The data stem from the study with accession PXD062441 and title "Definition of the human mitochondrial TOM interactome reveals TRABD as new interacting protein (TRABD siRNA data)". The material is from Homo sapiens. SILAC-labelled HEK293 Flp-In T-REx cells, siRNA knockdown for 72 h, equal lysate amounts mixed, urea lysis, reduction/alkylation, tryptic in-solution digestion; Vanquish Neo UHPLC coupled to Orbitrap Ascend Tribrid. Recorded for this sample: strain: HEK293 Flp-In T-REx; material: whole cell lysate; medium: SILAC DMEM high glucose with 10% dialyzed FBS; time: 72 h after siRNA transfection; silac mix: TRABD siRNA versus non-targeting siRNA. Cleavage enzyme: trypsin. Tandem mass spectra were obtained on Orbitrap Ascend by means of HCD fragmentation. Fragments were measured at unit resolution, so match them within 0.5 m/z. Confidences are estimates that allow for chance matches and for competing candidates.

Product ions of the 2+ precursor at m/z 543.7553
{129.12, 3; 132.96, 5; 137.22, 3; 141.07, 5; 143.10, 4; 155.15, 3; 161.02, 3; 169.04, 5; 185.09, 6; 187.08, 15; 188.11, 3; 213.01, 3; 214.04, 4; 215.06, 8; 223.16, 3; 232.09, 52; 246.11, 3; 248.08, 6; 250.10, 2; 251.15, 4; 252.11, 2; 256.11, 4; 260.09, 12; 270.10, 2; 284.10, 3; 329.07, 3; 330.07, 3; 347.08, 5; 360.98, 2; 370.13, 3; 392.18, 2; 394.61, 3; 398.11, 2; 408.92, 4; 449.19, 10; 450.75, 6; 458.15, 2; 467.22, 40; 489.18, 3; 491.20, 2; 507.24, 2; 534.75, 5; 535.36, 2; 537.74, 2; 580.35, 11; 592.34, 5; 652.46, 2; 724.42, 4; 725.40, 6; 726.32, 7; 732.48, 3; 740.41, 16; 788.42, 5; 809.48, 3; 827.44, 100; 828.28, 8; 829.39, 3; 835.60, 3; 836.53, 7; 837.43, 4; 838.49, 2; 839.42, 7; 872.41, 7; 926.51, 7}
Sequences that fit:
* C(cam)VSC(cam)LPGQR(+10)	99%
Elemental formula: C36[13C]6H73N11[15N]4O14S2
Calculated monoisotopic mass: 1085.4986 Da
Matched intensity: 60%
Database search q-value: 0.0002
Source protein: Talin-1 (TLN1, Q9Y490)
Location: 1199-1207
Taxon: Homo sapiens
Precursor neutral mass: 1085.496 Da
Order not fixed by the main ion series: G7-Q8
Interpreted peaks:
  132.96 a1
  185.09 y1
  232.09 a2
  260.09 b2
  329.07 b3-H2O
  347.08 b3
  370.13 y3
  449.19 y4-H2O
  467.22 y4
  489.18 b4-H2O
  507.24 b4
  580.35 y5
  740.41 y6
  809.48 y7-H2O
  827.44 y7
  828.28 y7 isotope
  926.51 y8